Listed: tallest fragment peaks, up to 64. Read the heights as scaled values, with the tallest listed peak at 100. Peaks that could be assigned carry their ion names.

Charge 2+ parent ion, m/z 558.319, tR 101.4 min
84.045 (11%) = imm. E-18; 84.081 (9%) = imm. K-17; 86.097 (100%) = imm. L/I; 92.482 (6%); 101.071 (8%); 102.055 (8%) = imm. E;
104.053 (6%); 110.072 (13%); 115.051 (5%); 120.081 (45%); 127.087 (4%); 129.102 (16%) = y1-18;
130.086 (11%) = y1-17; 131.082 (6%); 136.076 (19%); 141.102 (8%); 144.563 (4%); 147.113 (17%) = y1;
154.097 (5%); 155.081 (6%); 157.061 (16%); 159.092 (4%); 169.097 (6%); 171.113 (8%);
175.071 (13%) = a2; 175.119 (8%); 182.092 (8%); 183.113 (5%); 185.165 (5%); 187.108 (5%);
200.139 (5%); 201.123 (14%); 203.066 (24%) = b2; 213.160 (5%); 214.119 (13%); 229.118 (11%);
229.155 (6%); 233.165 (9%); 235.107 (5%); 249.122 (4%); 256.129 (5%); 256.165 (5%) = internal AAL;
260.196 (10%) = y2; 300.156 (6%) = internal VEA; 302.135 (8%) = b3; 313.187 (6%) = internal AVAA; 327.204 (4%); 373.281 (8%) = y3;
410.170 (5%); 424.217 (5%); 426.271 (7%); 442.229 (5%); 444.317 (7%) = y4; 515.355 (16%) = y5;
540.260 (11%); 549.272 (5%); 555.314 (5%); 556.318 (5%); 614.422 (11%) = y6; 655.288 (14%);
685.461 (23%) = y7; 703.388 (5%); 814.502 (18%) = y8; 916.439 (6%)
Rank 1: SDVEAVAALLK
Estimated confidence: firm
Mods: none
Chemical formula: C49H86N12O17
Calculated monoisotopic mass: 1114.6234 Da
Share of listed intensity explained: 48%
Bonds covered: 9 of 10
From protein: Essential for reactive oxygen species protein (LOC127373738, E6ZGI6)
Organism: Dicentrarchus labrax

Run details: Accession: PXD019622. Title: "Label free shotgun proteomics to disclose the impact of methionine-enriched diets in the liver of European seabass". In terms of species, the sample is from Dicentrarchus labrax. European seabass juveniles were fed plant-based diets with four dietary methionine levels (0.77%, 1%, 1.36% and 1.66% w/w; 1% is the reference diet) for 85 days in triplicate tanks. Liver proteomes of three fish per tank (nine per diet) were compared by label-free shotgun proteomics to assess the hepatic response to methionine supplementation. Liver protein extracted in urea/thiourea/CHAPS, 2-D cleanup, SP3 preparation, Trypsin/LysC digestion; nanoLC on 50 cm C18 EASY-Spray column coupled to Q Exactive, positive DDA top-10 HCD; TOP3 precursor-intensity label-free quantification. Sample conditions: material: liver; time: 85 days of feeding. The digest was prepared with trypsin. Instrument | Q Exactive.